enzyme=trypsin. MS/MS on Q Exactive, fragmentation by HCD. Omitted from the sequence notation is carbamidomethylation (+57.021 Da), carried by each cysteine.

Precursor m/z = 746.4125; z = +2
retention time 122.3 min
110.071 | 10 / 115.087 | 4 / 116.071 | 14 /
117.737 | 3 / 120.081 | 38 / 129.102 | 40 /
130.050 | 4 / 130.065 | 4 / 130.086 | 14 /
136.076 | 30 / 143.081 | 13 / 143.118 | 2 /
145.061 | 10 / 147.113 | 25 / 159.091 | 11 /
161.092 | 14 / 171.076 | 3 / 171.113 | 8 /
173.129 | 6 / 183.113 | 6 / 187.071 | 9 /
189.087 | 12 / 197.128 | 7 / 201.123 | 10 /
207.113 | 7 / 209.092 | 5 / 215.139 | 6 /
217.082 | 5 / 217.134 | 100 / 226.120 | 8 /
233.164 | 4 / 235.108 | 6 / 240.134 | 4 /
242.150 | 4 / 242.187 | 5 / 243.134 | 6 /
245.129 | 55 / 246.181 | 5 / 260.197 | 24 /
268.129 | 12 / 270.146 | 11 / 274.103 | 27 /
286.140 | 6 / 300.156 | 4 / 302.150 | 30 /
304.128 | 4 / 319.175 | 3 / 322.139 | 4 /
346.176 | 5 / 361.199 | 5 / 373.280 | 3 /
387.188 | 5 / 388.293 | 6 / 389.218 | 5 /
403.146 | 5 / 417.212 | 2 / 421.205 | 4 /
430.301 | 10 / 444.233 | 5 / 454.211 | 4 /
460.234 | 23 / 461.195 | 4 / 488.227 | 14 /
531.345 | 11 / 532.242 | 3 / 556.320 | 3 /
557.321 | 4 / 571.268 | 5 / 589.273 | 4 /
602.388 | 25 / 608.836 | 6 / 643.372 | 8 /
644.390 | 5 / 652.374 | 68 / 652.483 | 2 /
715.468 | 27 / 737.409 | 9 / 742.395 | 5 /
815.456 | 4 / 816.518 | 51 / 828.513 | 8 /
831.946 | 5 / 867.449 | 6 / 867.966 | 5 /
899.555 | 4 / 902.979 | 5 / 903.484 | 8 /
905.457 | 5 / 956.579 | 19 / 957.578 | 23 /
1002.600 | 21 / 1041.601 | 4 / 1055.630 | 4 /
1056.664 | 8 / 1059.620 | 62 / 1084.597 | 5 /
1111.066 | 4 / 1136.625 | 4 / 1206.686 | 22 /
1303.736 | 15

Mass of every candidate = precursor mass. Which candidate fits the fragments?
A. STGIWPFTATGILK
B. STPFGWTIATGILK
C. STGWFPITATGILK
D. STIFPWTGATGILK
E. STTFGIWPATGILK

STPFGWTIATGILK, choice B. Matched b and y ions by option: 9 for A, 15 for B, 10 for C, 9 for D and 10 for E.

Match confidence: confident, 99%
Ions assigned: 217.134 = int(PF-28) | 652.374 = y12^2+ | 1059.620 = y10 | 245.129 = int(PF) | 816.518 = y8 | 129.102 = y1-18 | 120.081 = immonium F | 302.150 = int(PFG) | 715.468 = y7 | 147.113 = y1 | 602.388 = y6 | 260.197 = y2 | 1206.686 = y11 | 1002.600 = y9 | 1303.736 = y12 | 130.086 = y1-17 | 488.227 = int(PFGW) | 161.092 = a2 | 268.129 = b3-18 | 189.087 = b2 | 531.345 = y5 | 159.091 = immonium W | 430.301 = y4 | 737.409 = p-18^2+ | 643.372 = y12-18^2+ | 171.113 = int(GI) | 197.128 = int(TI-18) | 286.140 = b3 | 215.139 = int(TI) | 242.187 = y2-18 | 346.176 = int(TPF) | 1041.601 = y10-18 | 589.273 = int(PFGWT) | 373.280 = y3 | 171.076 = b2-18 | 143.118 = int(GI-28)